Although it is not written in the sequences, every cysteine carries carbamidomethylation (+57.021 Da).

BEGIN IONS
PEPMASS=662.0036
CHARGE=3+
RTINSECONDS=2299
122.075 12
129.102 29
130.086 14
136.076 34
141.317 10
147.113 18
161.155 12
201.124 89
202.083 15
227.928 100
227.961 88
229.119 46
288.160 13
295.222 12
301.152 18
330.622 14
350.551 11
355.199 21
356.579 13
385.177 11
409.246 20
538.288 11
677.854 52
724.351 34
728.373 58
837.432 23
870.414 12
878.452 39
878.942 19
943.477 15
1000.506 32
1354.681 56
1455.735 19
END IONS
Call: VENSVTPEKYLGEEYVK
ID confidence: 0.99
Theoretical neutral mass: 1982.9837 Da; Precursor error: +2.7 ppm; Backbone bonds with an ion: 9 of 16; Organism: Heterocephalus glaber; Neutral mass: 1982.989 Da
Peaks accounted for: 129.102 (y(1)-H2O), 130.086 (y(1)-NH3), 136.076 (immonium Y), 147.113 (y(1)), 201.124 (a(2)), 202.083 (internal NS), 229.119 (b(2)), 301.152 (internal NSV), 355.199 (internal PEK), 409.246 (y(3)), 538.288 (y(4)), 677.854 (y(11)(2+)), 724.351 (y(6)), 728.373 (y(12)(2+)), 837.432 (y(7)), 878.452 (y(15)(2+)), 1000.506 (y(8)), 1354.681 (y(11)), 1455.735 (y(12))

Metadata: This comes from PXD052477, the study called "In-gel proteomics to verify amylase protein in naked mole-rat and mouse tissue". Species in the dataset: Mus musculus and Heterocephalus glaber. Tissue homogenized in RIPA, SDS-PAGE, gel bands (22-65 kDa) excised, reduced, alkylated, trypsin digested, StageTip cleanup; nanoLC C18 on Orbitrap Exploris 480 with FAIMS (-40/-60 V), DDA top 12. Recorded for this sample: extract: in-gel tryptic digest. Digestion enzyme: trypsin. Note that the data were acquired on Orbitrap Exploris 480 with HCD fragmentation.